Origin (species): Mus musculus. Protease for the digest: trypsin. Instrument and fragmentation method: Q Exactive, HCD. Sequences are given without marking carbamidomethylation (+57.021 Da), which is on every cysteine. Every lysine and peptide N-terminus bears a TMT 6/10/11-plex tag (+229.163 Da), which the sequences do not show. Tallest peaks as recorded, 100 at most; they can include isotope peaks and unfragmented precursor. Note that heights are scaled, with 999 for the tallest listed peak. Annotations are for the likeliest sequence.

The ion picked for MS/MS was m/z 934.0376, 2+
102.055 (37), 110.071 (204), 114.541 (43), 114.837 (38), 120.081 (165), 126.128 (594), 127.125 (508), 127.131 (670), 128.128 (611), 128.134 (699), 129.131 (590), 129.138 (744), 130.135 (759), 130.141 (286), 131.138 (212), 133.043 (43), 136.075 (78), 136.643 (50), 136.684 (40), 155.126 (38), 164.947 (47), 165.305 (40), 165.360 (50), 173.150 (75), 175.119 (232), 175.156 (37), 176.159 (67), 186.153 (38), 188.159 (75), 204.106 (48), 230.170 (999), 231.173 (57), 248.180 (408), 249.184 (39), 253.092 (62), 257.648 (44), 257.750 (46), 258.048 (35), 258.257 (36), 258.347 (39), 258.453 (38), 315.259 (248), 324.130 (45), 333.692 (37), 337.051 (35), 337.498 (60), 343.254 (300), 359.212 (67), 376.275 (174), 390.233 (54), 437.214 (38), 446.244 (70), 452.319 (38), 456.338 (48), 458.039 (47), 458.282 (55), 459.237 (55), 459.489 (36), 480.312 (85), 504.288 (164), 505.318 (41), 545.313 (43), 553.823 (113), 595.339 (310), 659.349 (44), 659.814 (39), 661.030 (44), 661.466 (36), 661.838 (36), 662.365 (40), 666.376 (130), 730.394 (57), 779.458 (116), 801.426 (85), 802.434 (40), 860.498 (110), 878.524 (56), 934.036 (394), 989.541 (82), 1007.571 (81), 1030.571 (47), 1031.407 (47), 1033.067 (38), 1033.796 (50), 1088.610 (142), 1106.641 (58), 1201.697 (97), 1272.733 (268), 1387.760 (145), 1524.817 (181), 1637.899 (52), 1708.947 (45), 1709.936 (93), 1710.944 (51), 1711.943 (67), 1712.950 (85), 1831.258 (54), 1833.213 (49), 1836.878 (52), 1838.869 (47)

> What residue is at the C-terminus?
The residue is arginine (R).

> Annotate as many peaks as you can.
175.119,y1 +R
662.365,y5
860.498,y7 +VV
989.541,y8 +E
1088.610,y9 +V
1201.697,y10 +I
1272.733,y11 +A
1387.760,y12 +D
1524.817,y13 +H
343.254,b1 +L
480.312,b2 +H
595.339,b3 +D
666.376,b4 +A
779.458,b5 +I
878.524,b6 +V
1007.571,b7 +E
504.288,b7(2+)
1106.641,b8 +V
553.823,b8(2+)
315.259,a1
452.319,a2
934.036,parent(2+)
324.130,HDA internal
437.214,HDAI internal
102.055,immonium E
110.071,immonium H
133.043,immonium C(cam)
230.170,tag ion
126.128,reporter
127.125,reporter
127.131,reporter
128.128,reporter
128.134,reporter
129.131,reporter
129.138,reporter
130.135,reporter
130.141,reporter
131.138,reporter
231.173,tag ion iso1

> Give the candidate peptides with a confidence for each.
LHDAIVEVVTCLLR (confident)

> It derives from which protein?
Dynamin-1-like protein (Dnm1l, Q8K1M6), residues 460 to 473.

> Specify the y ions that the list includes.
y1, y5, y7, y8, y9, y10, y11, y12 and y13.